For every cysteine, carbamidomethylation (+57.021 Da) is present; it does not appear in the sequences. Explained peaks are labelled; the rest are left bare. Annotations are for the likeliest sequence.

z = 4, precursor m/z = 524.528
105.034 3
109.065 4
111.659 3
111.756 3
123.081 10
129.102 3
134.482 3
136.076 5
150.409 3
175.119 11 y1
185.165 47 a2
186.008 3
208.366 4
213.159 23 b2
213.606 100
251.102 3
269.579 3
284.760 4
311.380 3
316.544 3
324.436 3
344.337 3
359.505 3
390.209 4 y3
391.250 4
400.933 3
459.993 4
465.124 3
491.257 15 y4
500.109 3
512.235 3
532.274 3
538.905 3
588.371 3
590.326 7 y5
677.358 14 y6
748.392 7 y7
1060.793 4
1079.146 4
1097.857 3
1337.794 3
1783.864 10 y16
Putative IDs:
1) VLVGDNVERHDLASVTTNR, probability 90%
Elemental formula: C87H147N29O31; Share of listed intensity explained: 39%; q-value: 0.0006; Source protein: CyanoP (psbP, P73952); Position in protein: 138-156; Species: Synechocystis sp.; Precursor neutral mass: 2094.083 Da; Order taken from the database: V1-L2, G4-L12, T17-N18

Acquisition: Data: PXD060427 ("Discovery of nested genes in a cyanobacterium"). Taxon: Synechocystis sp. PCC 6803. Sample details: strain: PCC 6803; material: cells; genotype: wild type with plasmid pVZ322S expressing Slr1079-3xFLAG; treatment: bait: Slr1079-3xFLAG; time: 24 h after rhamnose induction; medium: CD medium (high-density cultivation); extract: anti-FLAG co-immunoprecipitation eluate. Protease used: trypsin. Run on Q Exactive HF. Multiply charged fragments may be listed at their singly charged m/z, since the data were charge-deconvoluted.